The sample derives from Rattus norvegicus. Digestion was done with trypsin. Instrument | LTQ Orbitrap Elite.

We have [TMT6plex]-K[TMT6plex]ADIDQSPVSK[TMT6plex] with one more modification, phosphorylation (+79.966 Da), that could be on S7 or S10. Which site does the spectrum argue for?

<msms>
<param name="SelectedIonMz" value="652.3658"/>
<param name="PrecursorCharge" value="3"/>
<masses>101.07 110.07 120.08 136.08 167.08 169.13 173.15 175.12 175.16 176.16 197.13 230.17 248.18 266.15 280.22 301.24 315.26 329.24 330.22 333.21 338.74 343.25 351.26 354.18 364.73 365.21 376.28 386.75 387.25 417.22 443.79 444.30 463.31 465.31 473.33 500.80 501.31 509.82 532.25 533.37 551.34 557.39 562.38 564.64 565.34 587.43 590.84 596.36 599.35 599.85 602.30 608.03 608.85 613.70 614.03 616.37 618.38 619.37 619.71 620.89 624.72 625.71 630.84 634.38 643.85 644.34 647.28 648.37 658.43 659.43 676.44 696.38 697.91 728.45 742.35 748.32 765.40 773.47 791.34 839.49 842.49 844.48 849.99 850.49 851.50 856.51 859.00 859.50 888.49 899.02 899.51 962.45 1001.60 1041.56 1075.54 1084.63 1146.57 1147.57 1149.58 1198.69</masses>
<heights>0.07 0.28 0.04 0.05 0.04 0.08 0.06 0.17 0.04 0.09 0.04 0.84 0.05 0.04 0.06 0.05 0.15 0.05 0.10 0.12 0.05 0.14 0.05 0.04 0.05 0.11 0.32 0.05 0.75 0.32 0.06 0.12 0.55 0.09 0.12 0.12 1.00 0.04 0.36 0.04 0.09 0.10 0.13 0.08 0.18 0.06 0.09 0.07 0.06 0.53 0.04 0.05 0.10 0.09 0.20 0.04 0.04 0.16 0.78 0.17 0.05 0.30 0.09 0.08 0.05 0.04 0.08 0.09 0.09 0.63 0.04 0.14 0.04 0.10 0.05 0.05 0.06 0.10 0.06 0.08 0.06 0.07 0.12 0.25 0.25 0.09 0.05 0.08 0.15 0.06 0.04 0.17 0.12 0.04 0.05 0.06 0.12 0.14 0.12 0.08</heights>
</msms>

When tested against y2 at 463.31, y3 at 562.38 and y4 at 659.43, the placement at S7 holds and the placement at S10 does not. S7 carries the modification: [TMT6plex]-K[TMT6plex]ADIDQS[Phospho]PVSK[TMT6plex].

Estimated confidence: 99%
Peak annotations: 101.07: immonium Q | 169.13: internal PV-CO | 197.13: internal PV | 230.17: whole tag | 330.22: y4²⁺ | 364.73: y5-H3PO4²⁺ | 376.28: y1 | 387.25: b3²⁺ | 443.79: b4²⁺ | 463.31: y2 | 501.31: b5²⁺ | 562.38: y3 | 565.34: b6²⁺ | 587.43: b1 | 599.85: b7-H3PO4²⁺ | 619.71: p-H3PO4³⁺ | 648.37: b8-H3PO4²⁺ | 659.43: y4 | 697.91: b9-H3PO4²⁺ | 728.45: y5-H3PO4 | 856.51: y6-H3PO4 | 1001.60: b5 | 1084.63: y8-H3PO4 | 1198.69: b7-H3PO4